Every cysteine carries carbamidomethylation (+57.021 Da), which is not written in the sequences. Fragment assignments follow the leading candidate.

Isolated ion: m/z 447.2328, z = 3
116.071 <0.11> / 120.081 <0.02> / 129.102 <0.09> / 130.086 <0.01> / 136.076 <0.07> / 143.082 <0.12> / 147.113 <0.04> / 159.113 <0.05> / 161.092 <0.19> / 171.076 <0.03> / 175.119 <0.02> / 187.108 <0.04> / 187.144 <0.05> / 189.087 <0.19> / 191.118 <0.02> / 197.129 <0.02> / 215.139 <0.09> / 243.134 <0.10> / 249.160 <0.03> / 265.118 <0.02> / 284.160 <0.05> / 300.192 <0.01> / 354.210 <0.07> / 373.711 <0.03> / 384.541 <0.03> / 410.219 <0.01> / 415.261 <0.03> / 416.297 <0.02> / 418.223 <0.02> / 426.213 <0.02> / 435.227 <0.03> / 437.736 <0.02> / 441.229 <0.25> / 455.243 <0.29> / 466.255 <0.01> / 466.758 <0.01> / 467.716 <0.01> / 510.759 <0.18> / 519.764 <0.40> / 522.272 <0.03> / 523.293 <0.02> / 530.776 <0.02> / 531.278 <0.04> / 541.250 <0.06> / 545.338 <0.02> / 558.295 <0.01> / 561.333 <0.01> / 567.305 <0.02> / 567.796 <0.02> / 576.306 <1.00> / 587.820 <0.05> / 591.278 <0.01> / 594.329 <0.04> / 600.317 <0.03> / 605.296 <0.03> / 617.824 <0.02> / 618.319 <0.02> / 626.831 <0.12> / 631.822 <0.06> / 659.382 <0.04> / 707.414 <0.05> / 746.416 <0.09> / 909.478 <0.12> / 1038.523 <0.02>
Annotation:
y(1) +K: 147.113
y(3) +RL: 416.297
y(4) +E: 545.338
y(5) +N: 659.382
y(6) +S: 746.416
y(6)^2+: 373.711
y(7) +Y: 909.478
y(7)^2+: 455.243
y(8) +E: 1038.523
y(8)^2+: 519.764
y(9)^2+ +L: 576.306
y(9)^3+: 384.541
y(10)^2+ +T: 626.831
y(10)^3+: 418.223
b(2) +ST: 189.087
y(1)-H2O: 129.102
y(1)-NH3: 130.086
y(8)-H2O^2+: 510.759
y(9)-H2O^2+: 567.305
y(9)-NH3^2+: 567.796
y(10)-H2O^2+: 617.824
y(10)-NH3^2+: 618.319
b(2)-H2O: 171.076
b(3)-H2O: 284.160
a(2): 161.092
precursor-H2O^3+: 441.229
TL-CO internal: 187.144
TL-H2O internal: 197.129
TL internal: 215.139
LE internal: 243.134
Y immonium: 136.076
Ranking:
1. STLEYSNERLK - 99%
Neutral mass: 1338.677 Da | Order taken from the database: R9-L10

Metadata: Fragmentation method: HCD. No biological sample was used; the peptides were synthesised.